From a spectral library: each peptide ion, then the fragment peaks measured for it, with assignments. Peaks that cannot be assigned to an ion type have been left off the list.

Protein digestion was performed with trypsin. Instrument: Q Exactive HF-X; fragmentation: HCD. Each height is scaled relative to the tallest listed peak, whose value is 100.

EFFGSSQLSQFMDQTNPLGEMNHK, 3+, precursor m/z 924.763
101.073 6 Imm-Q
120.083 100 Imm-F
147.115 7 y1
205.100 7 internal FG
216.101 15 internal SQ
249.127 81 a2
259.112 16 b2-H2O
267.152 5 y2-NH3
274.124 5 internal FGS-H2O
277.122 44 b2
284.175 8 y2
292.133 6 internal FGS
329.187 5 internal SQL
363.169 5 internal SQF
398.218 10 y3
406.181 21 b3-H2O
463.233 14 y8^2+
520.257 4 y9^2+
529.263 12 y4
550.237 9 b5-H2O
658.304 6 y5
692.333 11 y12^2+
715.329 28 y6
828.406 7 y7
831.390 8 y14^2+
878.416 6 b8-H2O
907.473 5 y8-H2O
908.448 7 y8-NH3
930.413 5 y16-NH3^2+
938.934 20 y16^2+
995.476 17 y17^2+
1039.510 18 y9
1050.995 6 y18-NH3^2+
1059.515 5 y18^2+
1103.021 12 y19^2+
1140.558 12 y10
1146.545 8 y20^2+
1166.544 8 y21-NH3^2+
1175.053 16 y21^2+
1248.592 11 y22^2+
1251.595 5 y11-NH3
1268.616 7 y11
1383.653 15 y12
1514.698 7 y13
1661.745 4 y14
How sure: 0.99

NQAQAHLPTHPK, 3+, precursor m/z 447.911
101.072 6 Imm-Q
110.073 42 Imm-H
129.104 23 y1-H2O
147.115 8 y1
200.105 10 internal QA
209.106 10 internal AH
226.085 25 b2-NH3
226.157 14 y2-H2O
243.112 24 b2
244.169 76 y2
290.170 10 y5^2+
318.159 6 internal PTH-H2O
322.191 8 internal AHL
325.658 6 b6^2+
336.171 11 internal PTH
337.166 5 internal QAH
408.206 9 internal AQAH
415.243 19 y7^2+
433.225 7 internal PTHP
450.762 24 y8^2+
482.277 6 y4
505.787 14 y9-H2O^2+
506.281 41 y9-NH3^2+
514.793 22 y9^2+
550.311 57 y10^2+
561.320 6 y5-H2O
579.332 100 y5
605.827 17 y11-NH3^2+
692.419 23 y6
829.477 10 y7
900.513 6 y8
How sure: 0.99